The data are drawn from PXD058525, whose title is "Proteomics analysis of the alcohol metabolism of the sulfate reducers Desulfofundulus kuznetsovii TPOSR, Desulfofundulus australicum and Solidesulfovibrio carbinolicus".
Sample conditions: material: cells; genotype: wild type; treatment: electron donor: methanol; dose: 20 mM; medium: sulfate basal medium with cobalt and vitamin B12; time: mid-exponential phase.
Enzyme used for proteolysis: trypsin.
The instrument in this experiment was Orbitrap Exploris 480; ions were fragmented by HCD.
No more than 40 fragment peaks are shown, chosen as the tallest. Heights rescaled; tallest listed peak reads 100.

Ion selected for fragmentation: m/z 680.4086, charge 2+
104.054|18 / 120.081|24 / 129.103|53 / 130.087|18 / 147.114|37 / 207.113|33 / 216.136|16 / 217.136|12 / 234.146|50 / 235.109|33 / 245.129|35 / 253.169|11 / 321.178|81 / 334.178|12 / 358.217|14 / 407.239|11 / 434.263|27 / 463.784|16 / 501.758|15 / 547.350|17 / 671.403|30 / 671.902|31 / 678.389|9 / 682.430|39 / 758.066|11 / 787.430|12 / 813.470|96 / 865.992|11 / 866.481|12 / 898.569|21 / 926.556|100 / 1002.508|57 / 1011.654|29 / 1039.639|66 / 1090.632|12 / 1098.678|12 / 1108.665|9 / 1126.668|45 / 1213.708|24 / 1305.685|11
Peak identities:
147.114 y1 +K
234.146 y2 +S
321.178 y3 +S
434.263 y4 +L
547.350 y5 +L
678.389 y6 +M
1090.632 y10
682.430 b6
813.470 b7 +M
407.239 b7++
926.556 b8 +L
463.784 b8++
1039.639 b9 +L
1126.668 b10 +S
1213.708 b11 +S
129.103 y1-H2O
130.087 y1-NH3
216.136 y2-H2O
253.169 b2-NH3
1108.665 b10-H2O
1098.678 a10
671.403 prec-H2O++
671.902 prec-NH3++
358.217 int LLM
104.054 imm M
Top candidate: IRDALLMLLSSK
P(correct): 99%
Alternatives: n/a
Mods: none
Formula: C60H110N16O17S
Monoisotopic mass: 1358.7956 Da
Precursor error: +5.2 ppm
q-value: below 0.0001
Measured neutral mass: 1358.803 Da
Order not fixed by the main ion series: I1-R2, D3-L6